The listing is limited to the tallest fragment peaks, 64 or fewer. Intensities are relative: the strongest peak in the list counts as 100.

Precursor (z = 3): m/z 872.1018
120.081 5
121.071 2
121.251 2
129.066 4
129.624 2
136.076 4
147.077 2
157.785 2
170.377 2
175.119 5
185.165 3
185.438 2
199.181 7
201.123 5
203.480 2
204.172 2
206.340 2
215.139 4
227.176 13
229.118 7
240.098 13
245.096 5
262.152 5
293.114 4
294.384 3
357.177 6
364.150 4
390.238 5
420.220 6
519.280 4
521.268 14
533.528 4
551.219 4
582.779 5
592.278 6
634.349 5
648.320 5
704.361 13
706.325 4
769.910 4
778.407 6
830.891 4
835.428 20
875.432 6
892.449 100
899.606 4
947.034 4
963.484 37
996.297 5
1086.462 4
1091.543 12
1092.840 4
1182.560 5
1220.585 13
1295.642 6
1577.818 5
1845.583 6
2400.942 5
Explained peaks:
175.119  y1
262.152  y2
420.220  y4
521.268  y5
634.349  y6
778.407  y8
835.428  y9
892.449  y10
963.484  y11
1091.543  y12
1220.585  y13
227.176  b2
390.238  b3
519.280  b4
704.361  b6
1182.560  b10
1295.642  b11
875.432  y10-NH3
199.181  a2
129.066  internal AG
201.123  internal SI
215.139  internal IT
229.118  internal VE
245.096  internal PM(ox)
293.114  internal YE
357.177  internal VEQ
364.150  internal YEA
592.278  internal PM(ox)SFI
120.081  Imm-F
136.076  Imm-Y
Call: LLYEANPM(ox)SFIVEQAGGGSITGTSR
Confidence in the match: 99%
Runners-up: -
Modified residues: oxidation on M8 | Chemical formula: C113H180N30O39S | Precursor error: +3.5 ppm | Cleavages seen: 17 of 24 | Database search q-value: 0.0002 | Protein: Fructose-1,6-bisphosphatase class 1 (fbp, A0A2K8UEU4) | Taxon: Candidatus Thiodictyon | Order not shown by the fragments: A5-N6, P7-F10, G18-S19, G22-T23

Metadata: The sample is from Candidatus Thiodictyon syntrophicum str. Cad16. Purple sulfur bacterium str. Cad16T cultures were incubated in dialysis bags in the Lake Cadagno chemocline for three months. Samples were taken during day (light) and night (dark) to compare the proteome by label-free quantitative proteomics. Recorded for this sample: strain: Cad16T; genome: GCA_002813775.1; material: cells from in situ dialysis bag culture; medium: autotrophic Pfennig's medium II; setting: Lake Cadagno chemocline, in situ. Proteolytic enzyme: trypsin. Fragmentation was carried out by HCD, with Q Exactive as the instrument.